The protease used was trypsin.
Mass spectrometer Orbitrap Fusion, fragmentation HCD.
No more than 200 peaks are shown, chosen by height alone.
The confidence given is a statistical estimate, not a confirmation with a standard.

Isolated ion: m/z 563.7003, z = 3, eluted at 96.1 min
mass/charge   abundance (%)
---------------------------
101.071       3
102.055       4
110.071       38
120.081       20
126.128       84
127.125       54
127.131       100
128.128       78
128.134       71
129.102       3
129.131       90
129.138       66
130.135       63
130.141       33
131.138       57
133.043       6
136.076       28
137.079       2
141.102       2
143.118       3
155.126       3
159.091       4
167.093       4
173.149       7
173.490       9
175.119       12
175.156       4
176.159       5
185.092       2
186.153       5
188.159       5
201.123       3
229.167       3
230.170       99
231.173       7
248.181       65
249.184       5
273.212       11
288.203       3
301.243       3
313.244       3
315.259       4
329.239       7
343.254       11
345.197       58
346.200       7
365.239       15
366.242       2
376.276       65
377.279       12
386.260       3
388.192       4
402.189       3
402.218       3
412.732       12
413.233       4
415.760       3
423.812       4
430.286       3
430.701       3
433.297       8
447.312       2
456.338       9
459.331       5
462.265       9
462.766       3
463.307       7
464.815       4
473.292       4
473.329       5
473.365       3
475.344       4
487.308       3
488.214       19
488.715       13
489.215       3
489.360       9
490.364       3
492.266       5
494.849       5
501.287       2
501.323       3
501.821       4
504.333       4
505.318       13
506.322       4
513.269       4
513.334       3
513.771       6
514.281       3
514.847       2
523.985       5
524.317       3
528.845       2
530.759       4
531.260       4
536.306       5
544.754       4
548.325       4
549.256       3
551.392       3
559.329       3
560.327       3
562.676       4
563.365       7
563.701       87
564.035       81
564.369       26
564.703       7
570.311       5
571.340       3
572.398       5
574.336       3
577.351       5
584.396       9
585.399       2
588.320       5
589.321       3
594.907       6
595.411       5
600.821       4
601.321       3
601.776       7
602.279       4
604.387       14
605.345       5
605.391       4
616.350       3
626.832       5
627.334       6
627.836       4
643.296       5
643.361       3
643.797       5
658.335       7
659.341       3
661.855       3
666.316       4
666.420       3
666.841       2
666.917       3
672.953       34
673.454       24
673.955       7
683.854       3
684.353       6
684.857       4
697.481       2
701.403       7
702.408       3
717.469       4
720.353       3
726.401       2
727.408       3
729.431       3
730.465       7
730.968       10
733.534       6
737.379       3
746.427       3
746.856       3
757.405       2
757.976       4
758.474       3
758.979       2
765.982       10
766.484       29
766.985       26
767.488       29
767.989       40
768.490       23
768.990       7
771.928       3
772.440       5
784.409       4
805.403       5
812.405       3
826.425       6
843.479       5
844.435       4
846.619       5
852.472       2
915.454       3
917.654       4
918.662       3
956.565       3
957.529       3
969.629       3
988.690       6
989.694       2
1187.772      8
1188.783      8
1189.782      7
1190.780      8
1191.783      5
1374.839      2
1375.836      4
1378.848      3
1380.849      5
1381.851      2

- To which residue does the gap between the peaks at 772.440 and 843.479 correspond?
  The gap amounts to 71.039; the matching residue is alanine (A) at residue mass 71.037.

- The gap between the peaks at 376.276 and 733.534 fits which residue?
  Observed difference: 357.258. Matching residue: lysine (K) with a TMT 6/10/11-plex tag. Residue mass: 357.258.

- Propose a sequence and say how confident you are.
  1. [TMT6plex]-N[Deamidated]GVSLAALK[TMT6plex]K[TMT6plex] (firm, 99%)

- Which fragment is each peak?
  376.276 (y1); 733.534 (y2); 846.619 (y3); 423.812 (y3^2); 917.654 (y4); 459.331 (y4^2); 988.690 (y5); 494.849 (y5^2); 551.392 (y6^2); 594.907 (y7^2); 672.953 (y9^2); 345.197 (b1); 402.218 (b2); 501.287 (b3); 588.320 (b4); 701.403 (b5); 772.440 (b6); 843.479 (b7); 956.565 (b8); 570.311 (b4-H2O); 473.292 (a3); 560.327 (a4); 563.701 (precursor^3); 230.170 (cleaved tag); 126.128 (tag reporter); 127.125 (tag reporter); 127.131 (tag reporter); 128.128 (tag reporter); 128.134 (tag reporter); 129.131 (tag reporter); 129.138 (tag reporter); 130.135 (tag reporter); 130.141 (tag reporter); 131.138 (tag reporter); 231.173 (cleaved tag 13C); 346.200 (b1 13C); 377.279 (y1 13C); 564.035 (precursor^3 13C); 564.369 (precursor^3 13C2); 564.703 (precursor^3 13C3); 589.321 (b4 13C); 595.411 (y7^2 13C); 673.454 (y9^2 13C); 673.955 (y9^2 13C2); 702.408 (b5 13C); 918.662 (y4 13C); 989.694 (y5 13C)

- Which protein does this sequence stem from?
  Histone H2B (H2BC9, A0A8D0R4J0), residues 56 to 65 (shared; other genes: 7).

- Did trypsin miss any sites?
  1 skipped, after K9.

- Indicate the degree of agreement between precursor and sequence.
  The calculated m/z equals 563.7008; accordingly, the error equals -0.8 ppm.

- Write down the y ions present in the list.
  y1, y2, y3, y4, y5, y6, y7 and y9.